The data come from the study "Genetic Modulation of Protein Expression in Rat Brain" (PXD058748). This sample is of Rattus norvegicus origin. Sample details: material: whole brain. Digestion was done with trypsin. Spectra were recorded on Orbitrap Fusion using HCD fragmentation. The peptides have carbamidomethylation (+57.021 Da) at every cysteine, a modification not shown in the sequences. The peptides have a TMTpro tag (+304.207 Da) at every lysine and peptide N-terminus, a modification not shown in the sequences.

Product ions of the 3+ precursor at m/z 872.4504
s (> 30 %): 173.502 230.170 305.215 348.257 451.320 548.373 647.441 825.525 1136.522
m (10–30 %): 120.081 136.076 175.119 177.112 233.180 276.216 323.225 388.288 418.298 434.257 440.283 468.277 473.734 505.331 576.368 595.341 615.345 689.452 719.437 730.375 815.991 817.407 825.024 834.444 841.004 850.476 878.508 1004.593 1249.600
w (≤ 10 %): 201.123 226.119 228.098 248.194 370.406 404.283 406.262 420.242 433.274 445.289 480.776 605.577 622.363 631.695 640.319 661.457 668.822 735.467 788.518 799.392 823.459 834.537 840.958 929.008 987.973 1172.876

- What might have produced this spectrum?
  YFDSFGDLSSASAIMGNPK
Est. probability: 99%

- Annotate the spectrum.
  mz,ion
451.320,y_1
548.373,y_2
305.215,cleaved tag
1136.522,b_7
120.081,imm F
440.283,a_1
817.407,b_4
730.375,b_3
468.277,b_1
719.437,y_4
615.345,b_2
136.076,imm Y
850.476,y_5
1249.600,b_8
799.392,b_4-H2O

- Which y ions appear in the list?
  y1, y2, y4 and y5.